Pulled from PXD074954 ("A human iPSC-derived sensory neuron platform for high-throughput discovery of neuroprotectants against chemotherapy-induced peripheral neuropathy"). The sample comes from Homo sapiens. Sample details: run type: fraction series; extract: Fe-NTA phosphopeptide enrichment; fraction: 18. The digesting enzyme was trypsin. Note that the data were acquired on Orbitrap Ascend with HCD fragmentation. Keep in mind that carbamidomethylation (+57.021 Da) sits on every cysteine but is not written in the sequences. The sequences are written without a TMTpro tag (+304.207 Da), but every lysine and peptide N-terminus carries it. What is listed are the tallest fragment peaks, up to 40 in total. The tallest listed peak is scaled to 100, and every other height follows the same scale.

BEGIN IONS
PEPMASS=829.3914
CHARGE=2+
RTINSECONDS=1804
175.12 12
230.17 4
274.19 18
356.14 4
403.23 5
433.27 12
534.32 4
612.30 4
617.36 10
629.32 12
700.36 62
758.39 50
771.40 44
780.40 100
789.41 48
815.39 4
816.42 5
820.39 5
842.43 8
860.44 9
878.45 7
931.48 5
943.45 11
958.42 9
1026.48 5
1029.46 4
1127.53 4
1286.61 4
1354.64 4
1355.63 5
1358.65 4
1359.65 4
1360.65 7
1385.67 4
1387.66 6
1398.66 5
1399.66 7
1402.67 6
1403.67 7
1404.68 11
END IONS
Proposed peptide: QTT[Phospho]QDAPEEVR
Match probability: 0.98
Modifications: phosphorylation on T3
Theoretical neutral mass: 1656.7681 Da
Precursor mass error: +0.1 ppm
Explained intensity: 56%
Bond coverage: 9 of 10
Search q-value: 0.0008
Protein: Spliceosome-associated protein CWC15 homolog (CWC15, Q9P013)
Location: 45-55
Protein's organism: Homo sapiens
Observed mass: 1656.768 Da
Peak identities: y1 (175.12), y2 (274.19), y3 (403.23), y5 (629.32), y6 (700.36), y7 (815.39), y8 (943.45), b1 (433.27), b2 (534.32), b5 (958.42), b6 (1029.46), y5-NH3 (612.30), y9-H3PO4 (1026.48), y10-H3PO4 (1127.53), b3-H3PO4 (617.36), b5-H3PO4 (860.44), b6-H3PO4 (931.48), b9-H3PO4 (1286.61), p-H3PO4^2+ (780.40), p-H2O^2+ (820.39), internal-PEE (356.14)